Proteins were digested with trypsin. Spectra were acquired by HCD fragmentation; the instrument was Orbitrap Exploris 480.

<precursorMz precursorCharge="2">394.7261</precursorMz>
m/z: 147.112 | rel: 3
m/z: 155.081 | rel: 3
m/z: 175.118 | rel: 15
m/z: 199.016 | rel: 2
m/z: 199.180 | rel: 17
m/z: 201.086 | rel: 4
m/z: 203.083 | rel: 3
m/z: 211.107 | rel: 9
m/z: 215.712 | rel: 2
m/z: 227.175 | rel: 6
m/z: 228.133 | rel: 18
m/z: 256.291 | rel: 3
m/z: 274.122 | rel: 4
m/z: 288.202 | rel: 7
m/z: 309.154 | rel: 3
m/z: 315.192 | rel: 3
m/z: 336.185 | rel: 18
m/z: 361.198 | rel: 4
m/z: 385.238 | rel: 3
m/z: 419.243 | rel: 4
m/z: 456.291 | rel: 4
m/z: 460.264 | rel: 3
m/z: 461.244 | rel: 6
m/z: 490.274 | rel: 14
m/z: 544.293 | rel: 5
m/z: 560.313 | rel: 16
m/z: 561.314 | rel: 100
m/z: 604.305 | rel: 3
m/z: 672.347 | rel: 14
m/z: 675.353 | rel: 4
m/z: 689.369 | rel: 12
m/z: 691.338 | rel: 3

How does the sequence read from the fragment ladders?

The 2+ precursor at m/z 394.7261 corresponds to a neutral mass of 787.438 Da.

y series (read from the C-terminus; start 19.018, water plus a proton):
y1 175.118: +156.100 = R
y2 288.202: +113.084 = L/I
y3 419.243: +131.041 = M
y4 490.274: +71.031 = A
y5 561.314: +71.040 = A
y6 689.369: +128.055 = Q
Mass difference, last y ion to MH+: 99.08 = V

Result: VQAAMLR, 787.437 Da (calculated). The masses do not tell L from I, so that choice is not read from the ladders.

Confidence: almost certain
Ions assigned: y1 175.118 | y2 288.202 | y3 419.243 | y4 490.274 | y5 561.314 | y6 689.369 | b2 228.133 | y5-NH3 544.293 | y6-NH3 672.347 | b2-NH3 211.107 | int AM 203.083 | int AAM 274.122